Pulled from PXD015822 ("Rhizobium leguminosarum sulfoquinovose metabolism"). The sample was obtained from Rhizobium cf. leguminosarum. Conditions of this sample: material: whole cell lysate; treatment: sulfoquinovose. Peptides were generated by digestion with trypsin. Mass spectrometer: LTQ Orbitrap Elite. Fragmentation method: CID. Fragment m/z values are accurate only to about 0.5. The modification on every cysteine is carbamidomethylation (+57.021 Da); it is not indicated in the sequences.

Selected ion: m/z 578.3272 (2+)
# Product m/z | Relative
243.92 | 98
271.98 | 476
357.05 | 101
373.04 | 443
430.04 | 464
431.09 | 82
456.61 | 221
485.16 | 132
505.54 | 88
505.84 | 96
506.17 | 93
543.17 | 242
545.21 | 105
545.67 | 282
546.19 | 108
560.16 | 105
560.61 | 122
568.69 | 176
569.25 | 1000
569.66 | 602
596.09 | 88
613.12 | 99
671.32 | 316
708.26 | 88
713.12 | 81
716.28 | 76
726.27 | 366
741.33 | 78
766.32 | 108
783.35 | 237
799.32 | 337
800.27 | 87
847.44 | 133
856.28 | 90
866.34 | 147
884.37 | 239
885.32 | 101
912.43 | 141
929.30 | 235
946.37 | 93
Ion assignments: 243.92 b(3), 271.98 y(2), 357.05 b(4), 373.04 y(3), 430.04 y(4), 431.09 y(4) iso1, 456.61 y(8)(2+), 485.16 b(5), 506.17 y(9)(2+), 543.17 y(5), 569.25 parent-H2O(2+), 613.12 b(6), 671.32 y(6), 708.26 b(7)-H2O, 726.27 b(7), 766.32 b(8)-NH3, 783.35 b(8), 799.32 y(7), 800.27 y(7) iso1, 866.34 b(9)-H2O, 884.37 b(9), 885.32 b(9) iso1, 912.43 y(8)
First choice: SGVLQQLGTPR (prob. 0.99)
Modified residues: none | Calculated mass: 1154.6408 Da | Precursor mass error: -0.8 ppm | Matched intensity: 69% | Backbone bonds with an ion: 8 of 10 | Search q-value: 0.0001 | Measured neutral mass: 1154.640 Da | Order not shown by the fragments: S1-G2, P10-R11